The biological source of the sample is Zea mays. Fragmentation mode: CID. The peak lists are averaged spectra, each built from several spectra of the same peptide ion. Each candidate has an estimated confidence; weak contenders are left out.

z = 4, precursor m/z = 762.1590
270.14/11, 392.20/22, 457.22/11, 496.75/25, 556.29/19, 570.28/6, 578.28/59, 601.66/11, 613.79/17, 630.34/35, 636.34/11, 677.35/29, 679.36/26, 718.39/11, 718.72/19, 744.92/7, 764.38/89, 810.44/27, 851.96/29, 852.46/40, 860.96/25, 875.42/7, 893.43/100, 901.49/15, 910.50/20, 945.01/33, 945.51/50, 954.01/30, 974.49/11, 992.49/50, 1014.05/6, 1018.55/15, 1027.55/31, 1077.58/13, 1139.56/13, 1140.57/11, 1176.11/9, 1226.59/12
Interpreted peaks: 578.28 = y5; 677.35 = y6 +V; 764.38 = y7 +S; 893.43 = y8 +E; 992.49 = y9 +V; 496.75 = y9(2+); 1139.56 = y10 +F; 570.28 = y10(2+); 1226.59 = y11 +S; 613.79 = y11(2+); 457.22 = b4; 556.29 = b5 +V; 810.44 = b15(2+); 860.96 = b16(2+) +T; 910.50 = b17(2+) +V; 954.01 = b18(2+) +S; 636.34 = b18(3+); 1027.55 = b19(2+) +F; 718.39 = b20(3+) +V; 875.42 = y8-18; 974.49 = y9-18; 851.96 = b16-18(2+); 852.46 = b16-17(2+); 901.49 = b17-18(2+); 945.01 = b18-18(2+); 945.51 = b18-17(2+); 1018.55 = b19-18(2+); 1176.11 = b22-18(2+); 718.72 = b20(3+) iso1; 1140.57 = y10 iso1
Call: VDLEVKPKPDNTIGLTVSFVESVW[Oxidation]SAAK
Confidence: probable
Other contenders: n/a
Elemental formula: C138H221N33O44 | Share of listed intensity explained: 86% | Backbone bonds with an ion: 11 of 27 | Order not fixed by the main ion series: V1-E4, K6-L15, W24-K28